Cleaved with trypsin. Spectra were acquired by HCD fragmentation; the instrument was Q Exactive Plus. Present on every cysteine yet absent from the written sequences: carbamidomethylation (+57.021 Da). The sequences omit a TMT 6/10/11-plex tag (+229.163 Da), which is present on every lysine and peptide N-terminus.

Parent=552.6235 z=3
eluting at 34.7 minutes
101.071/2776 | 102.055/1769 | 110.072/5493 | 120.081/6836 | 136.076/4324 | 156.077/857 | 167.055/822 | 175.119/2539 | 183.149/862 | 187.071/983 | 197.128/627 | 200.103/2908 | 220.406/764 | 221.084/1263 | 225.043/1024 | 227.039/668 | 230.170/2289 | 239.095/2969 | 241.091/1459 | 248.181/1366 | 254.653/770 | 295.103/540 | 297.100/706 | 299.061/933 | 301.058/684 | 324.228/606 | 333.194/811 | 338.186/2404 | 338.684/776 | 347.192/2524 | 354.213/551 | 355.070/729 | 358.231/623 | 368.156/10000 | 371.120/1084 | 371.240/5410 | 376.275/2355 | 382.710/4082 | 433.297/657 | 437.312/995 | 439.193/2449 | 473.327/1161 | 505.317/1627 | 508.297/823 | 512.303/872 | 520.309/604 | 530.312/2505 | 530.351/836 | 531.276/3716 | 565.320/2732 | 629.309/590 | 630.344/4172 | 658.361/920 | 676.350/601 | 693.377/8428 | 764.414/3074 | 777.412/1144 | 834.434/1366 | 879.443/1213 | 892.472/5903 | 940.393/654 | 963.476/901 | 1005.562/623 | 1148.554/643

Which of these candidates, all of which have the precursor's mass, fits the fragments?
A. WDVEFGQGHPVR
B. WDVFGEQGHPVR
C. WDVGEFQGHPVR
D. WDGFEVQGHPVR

Answer: B

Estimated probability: 99%
Peak identities:
101.07	Imm-Q
102.06	Imm-E
110.07	Imm-H
120.08	Imm-F
175.12	y1
230.17	whole tag
254.65	y4^2+
338.68	y6-NH3^2+
347.19	y6^2+
354.21	y3-NH3
371.24	y3
508.30	y4
531.28	b2
565.32	y5
630.34	b3
676.35	y6-NH3
693.38	y6
777.41	b4
834.43	b5
879.44	y8
963.48	b6
1148.55	b8